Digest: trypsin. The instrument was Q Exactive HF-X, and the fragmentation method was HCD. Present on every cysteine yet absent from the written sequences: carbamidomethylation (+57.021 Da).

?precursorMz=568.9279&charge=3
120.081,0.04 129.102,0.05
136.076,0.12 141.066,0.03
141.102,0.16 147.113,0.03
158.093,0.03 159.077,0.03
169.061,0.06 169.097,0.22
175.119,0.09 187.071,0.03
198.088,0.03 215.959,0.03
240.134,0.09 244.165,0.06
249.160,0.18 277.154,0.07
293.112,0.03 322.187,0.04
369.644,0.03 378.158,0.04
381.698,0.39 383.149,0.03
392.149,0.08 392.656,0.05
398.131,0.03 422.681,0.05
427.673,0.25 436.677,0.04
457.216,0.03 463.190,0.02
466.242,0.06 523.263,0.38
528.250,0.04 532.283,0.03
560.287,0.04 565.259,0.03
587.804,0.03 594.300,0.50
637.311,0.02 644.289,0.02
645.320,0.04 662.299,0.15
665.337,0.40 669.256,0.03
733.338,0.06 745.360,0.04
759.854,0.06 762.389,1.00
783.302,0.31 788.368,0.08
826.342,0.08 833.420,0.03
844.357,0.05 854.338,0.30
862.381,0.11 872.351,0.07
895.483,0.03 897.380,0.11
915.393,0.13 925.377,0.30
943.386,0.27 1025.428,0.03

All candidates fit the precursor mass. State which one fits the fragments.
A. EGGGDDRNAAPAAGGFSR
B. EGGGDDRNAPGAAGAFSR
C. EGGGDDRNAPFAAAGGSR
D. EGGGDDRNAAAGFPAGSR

A, i.e. EGGGDDRNAAPAAGGFSR. b and y ions that find a matching peak: 16 for A, 9 for B, 9 for C and 12 for D.

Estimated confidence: very high, 99%
Annotated peaks: 175.12 y1, 466.24 y4, 523.26 y5, 594.30 y6, 665.34 y7, 762.39 y8, 381.70 y8²⁺, 833.42 y9, 587.80 y12²⁺, 645.32 y13²⁺, 759.85 y16²⁺, 788.37 y17²⁺, 187.07 b2, 872.35 b9, 436.68 b9²⁺, 943.39 b10, 158.09 y1-NH3, 745.36 y8-NH3, 169.06 b2-H2O, 398.13 b5-H2O, 669.26 b7-H2O, 783.30 b8-H2O, 854.34 b9-H2O, 427.67 b9-H2O²⁺, 925.38 b10-H2O, 463.19 b10-H2O²⁺, 159.08 a2, 844.36 a9, 915.39 a10, 141.10 internal-AP-CO, 169.10 internal-AP, 240.13 internal-AAP, 457.22 internal-DRNA, 120.08 Imm-F